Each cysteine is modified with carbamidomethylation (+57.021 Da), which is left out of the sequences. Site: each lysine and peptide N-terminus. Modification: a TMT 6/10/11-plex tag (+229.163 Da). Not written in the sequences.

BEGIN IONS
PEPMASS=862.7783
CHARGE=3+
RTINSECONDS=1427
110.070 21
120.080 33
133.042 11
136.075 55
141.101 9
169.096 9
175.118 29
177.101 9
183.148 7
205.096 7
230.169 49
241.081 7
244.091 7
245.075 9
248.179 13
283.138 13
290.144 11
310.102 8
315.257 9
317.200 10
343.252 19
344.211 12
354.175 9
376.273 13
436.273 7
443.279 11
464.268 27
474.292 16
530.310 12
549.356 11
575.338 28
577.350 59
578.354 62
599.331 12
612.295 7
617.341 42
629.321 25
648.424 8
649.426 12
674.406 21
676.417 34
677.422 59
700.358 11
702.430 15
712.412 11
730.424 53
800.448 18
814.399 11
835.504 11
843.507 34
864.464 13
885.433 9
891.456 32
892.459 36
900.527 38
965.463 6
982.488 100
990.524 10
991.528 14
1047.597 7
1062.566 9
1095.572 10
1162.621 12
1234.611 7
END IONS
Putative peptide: NVSSILGFDSNQLPANAPIEDR
Match confidence: 99%
Error: -6.1 ppm
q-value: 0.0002
Measured neutral mass: 2585.313 Da
Residues whose order the peaks leave open: S10-Q12, P18-E20
Assignments:
* 982.488 = y9
* 730.424 = b5
* 230.169 = intact tag
* 617.341 = b4
* 900.527 = b7
* 843.507 = b6
* 120.080 = immonium F
* 175.118 = y1
* 629.321 = y5
* 702.430 = a5
* 283.138 = PAN internal
* 530.310 = b3
* 344.211 = b1
* 599.331 = b4-H2O
* 1162.621 = b9
* 712.412 = b5-H2O
* 443.279 = b2
* 814.399 = y7
* 290.144 = y2
* 700.358 = y6
* 1095.572 = y10
* 885.433 = y8
* 354.175 = PANA internal
* 1047.597 = b8
* 612.295 = y5-NH3
* 965.463 = y9-NH3

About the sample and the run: Proteolytic enzyme: trypsin. Fragmentation technique: HCD.